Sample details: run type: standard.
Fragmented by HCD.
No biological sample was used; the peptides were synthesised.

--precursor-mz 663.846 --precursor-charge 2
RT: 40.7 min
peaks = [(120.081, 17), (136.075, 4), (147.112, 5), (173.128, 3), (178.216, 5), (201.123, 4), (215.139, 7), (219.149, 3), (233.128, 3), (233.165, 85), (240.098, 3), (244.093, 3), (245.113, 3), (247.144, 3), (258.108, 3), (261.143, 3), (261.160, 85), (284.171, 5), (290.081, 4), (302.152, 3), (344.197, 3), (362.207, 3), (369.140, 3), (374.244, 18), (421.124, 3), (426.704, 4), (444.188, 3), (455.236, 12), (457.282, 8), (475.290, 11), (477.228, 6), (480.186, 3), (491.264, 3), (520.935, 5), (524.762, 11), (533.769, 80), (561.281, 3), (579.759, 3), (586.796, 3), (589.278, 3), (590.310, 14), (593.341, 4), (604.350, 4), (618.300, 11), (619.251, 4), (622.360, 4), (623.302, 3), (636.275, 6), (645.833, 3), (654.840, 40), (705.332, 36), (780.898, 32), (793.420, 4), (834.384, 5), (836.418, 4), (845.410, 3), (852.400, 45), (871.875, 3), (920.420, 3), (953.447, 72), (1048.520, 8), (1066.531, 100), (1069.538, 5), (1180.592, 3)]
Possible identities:
1. FILTFSYGNHK | secure
Monoisotopic mass: 1325.6768 Da
Identified fragments:
120.081 imm. F
136.075 imm. Y
147.112 y1
215.139 LT internal
233.165 a2
261.160 b2
284.171 y2
344.197 LTF-H2O internal
362.207 LTF internal
374.244 b3
426.704 y7²⁺
455.236 y4
457.282 b4-H2O
475.290 b4
477.228 y8²⁺
524.762 y9-H2O²⁺
533.769 y9²⁺
590.310 y10²⁺
604.350 b5-H2O
618.300 y5
622.360 b5
654.840 prec-H2O²⁺
705.332 y6
834.384 y7-H2O
852.400 y7
953.447 y8
1048.520 y9-H2O
1066.531 y9